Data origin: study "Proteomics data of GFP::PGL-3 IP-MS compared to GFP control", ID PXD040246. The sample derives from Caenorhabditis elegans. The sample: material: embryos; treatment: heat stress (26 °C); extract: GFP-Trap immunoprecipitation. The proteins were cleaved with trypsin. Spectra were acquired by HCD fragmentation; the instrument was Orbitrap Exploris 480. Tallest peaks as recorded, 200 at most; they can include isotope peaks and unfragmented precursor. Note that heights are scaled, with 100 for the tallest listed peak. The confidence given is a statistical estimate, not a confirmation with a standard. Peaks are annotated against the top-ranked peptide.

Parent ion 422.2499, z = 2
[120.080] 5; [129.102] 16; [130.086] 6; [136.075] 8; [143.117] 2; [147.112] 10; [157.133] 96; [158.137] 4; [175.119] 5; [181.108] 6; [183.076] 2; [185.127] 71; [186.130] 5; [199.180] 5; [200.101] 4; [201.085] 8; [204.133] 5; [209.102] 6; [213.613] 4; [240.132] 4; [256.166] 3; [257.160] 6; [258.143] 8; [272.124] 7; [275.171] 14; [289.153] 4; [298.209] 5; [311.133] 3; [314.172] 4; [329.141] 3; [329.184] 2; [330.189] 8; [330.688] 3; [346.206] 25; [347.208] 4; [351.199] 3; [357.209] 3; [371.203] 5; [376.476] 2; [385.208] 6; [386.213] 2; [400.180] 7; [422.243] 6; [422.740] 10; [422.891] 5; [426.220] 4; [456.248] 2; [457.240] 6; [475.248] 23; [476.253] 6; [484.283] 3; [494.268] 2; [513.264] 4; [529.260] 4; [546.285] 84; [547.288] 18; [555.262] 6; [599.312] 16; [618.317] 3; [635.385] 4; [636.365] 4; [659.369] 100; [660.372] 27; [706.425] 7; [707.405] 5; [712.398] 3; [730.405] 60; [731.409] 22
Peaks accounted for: {"147.112": "y1 +K", "275.171": "y2 +Q", "346.206": "y3 +A", "475.248": "y4 +E", "546.285": "y5 +A", "659.369": "y6 +I", "330.189": "y6²⁺", "730.405": "y7 +A", "185.127": "b2 +LA", "298.209": "b3 +I", "129.102": "y1-H2O", "130.086": "y1-NH3", "257.160": "y2-H2O", "258.143": "y2-NH3", "329.184": "y3-NH3", "457.240": "y4-H2O", "529.260": "y5-NH3", "712.398": "y7-H2O", "157.133": "a2", "183.076": "int AE-H2O", "200.101": "int AQ", "201.085": "int AE", "256.166": "int AIA", "272.124": "int AEA", "311.133": "int EAQ-H2O", "329.141": "int EAQ", "385.208": "int AIAE", "400.180": "int AEAQ", "158.137": "a2 iso1", "186.130": "b2 iso1", "330.688": "y6²⁺ iso1", "347.208": "y3 iso1", "386.213": "int AIAE iso1", "476.253": "y4 iso1", "547.288": "y5 iso1", "660.372": "y6 iso1", "731.409": "y7 iso1"}
Ranked matches:
1. LAIAEAQK 0.99
Modified residues: none
Molecular formula: C37H66N10O12
Matched intensity: 82%
Cleavages seen: 7 of 7
From protein: Histone-lysine N-methyltransferase met-2 (met-2, P34544)
Protein positions: 426-433
Residues the ladder does not order: none